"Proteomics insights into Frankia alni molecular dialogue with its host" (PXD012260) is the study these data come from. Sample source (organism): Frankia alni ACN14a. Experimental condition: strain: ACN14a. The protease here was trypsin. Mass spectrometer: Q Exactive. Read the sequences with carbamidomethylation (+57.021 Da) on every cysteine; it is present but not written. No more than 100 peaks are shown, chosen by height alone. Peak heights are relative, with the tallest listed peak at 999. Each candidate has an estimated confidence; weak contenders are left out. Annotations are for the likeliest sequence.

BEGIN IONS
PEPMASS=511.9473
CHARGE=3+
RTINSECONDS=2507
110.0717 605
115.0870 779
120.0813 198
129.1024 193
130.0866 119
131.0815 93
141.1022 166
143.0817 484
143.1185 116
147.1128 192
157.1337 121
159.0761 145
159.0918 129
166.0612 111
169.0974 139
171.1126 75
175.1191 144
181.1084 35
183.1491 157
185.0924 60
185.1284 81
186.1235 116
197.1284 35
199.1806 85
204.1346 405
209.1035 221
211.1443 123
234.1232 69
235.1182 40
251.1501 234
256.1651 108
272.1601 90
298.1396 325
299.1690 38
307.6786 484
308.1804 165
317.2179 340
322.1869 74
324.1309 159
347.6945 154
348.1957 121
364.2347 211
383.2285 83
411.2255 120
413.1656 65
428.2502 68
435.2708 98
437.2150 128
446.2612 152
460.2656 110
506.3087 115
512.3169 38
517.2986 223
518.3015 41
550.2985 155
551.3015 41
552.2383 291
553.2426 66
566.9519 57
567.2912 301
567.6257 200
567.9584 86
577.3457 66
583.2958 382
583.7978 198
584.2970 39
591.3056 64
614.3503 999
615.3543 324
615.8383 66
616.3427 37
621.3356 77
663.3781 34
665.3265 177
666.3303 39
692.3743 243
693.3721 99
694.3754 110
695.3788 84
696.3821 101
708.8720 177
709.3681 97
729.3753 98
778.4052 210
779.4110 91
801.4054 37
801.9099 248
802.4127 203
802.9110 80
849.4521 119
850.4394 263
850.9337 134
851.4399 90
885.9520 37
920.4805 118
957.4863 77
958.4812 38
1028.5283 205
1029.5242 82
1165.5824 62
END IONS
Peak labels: Imm-H = 110.0717 | a2 = 115.0870 | y1-H2O = 129.1024 | y1-NH3 = 130.0866 | internal-PA-CO = 141.1022 | b2 = 143.0817 | internal-IG-CO = 143.1185 | y1 = 147.1128 | internal-AI-CO = 157.1337 | internal-PA = 169.0974 | internal-IG = 171.1126 | internal-HA-CO = 181.1084 | internal-AI = 185.1284 | y2-H2O = 186.1235 | y2 = 204.1346 | internal-HA = 209.1035 | internal-IH = 251.1501 | b3 = 256.1651 | internal-PAE = 298.1396 | y6-NH3++ = 299.1690 | y6++ = 307.6786 | y6++ isotope = 308.1804 | y3 = 317.2179 | internal-IHA = 322.1869 | internal-HAD = 324.1309 | internal-IIH = 364.2347 | internal-PAEI = 411.2255 | internal-DPAE = 413.1656 | y4-H2O = 428.2502 | internal-AIIH = 435.2708 | internal-IHAD = 437.2150 | y4 = 446.2612 | b5 = 506.3087 | y5 = 517.2986 | y5 isotope = 518.3015 | b6 = 577.3457 | y11++ = 583.2958 | y11++ isotope = 583.7978 | y11++ 2nd isotope = 584.2970 | y6 = 614.3503 | y6 isotope = 615.3543 | b7 = 692.3743 | b7 isotope = 693.3721 | y13++ = 696.3821 | y7 = 729.3753 | b9 = 920.4805 | y9 = 957.4863 | y9 isotope = 958.4812 | y10 = 1028.5283 | y10 isotope = 1029.5242 | y11 = 1165.5824
Potential peptides:
  AAIIHADIDPAEIGK: 99%
Modified residues: none; Calculated mass: 1532.8199 Da; Share of listed intensity explained: 64%; Bonds covered: 13 of 14; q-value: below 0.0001; Organism: Frankia alni; Measured neutral mass: 1532.820 Da; Stretches of unproven order: none